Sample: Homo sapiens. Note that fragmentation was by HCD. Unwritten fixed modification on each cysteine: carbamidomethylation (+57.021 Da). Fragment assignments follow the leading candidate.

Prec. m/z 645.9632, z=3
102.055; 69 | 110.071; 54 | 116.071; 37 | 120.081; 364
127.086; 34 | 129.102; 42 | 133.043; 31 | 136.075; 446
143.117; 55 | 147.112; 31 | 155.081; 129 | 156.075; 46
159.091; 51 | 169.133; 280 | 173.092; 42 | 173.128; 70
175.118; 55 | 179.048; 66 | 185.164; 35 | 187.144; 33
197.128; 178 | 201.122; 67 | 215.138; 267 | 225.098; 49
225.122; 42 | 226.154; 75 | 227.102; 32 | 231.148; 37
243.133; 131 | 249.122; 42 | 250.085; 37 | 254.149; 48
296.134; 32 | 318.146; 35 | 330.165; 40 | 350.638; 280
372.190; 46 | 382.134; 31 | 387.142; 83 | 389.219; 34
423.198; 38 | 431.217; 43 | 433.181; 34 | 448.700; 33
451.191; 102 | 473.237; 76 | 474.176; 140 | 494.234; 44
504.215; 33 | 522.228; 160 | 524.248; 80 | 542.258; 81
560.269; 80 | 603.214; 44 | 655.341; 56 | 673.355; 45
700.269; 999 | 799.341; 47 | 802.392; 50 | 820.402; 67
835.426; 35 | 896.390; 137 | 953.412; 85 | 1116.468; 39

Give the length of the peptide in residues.
Residue count: 17.

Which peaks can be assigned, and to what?
y6 (700.269); imm. Y (136.075); imm. F (120.081); y6++ (350.638); internal PV-CO (169.133); a2 (215.138); internal PV (197.128); internal PESHA (522.228); y4 (474.176); y8 (896.390); b2 (243.133); internal GP (155.081); internal PESH (451.191); y9 (953.412); y3 (387.142); b5-H2O (560.269); b4-H2O (473.237); internal SL-CO (173.128); a1 (102.055); internal SL (201.122); b7 (820.402); y1 (179.048); imm. H (110.071); b7-H2O (802.392); internal SH (225.098); internal GPV (254.149); y7 (799.341); b3-H2O (372.190); b6-H2O (673.355); y5 (603.214); internal FT (249.122); b2-H2O (225.122); internal SLE (330.165); y10 (1116.468); y2 (250.085); internal YGP (318.146); internal GP-CO (127.086); y8++ (448.700); internal PE (227.102); internal SHA (296.134); imm. C(cam) (133.043)

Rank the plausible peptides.
EIFTSLEYGPVPESHAC
Certainty: confident
Runners-up: none in contention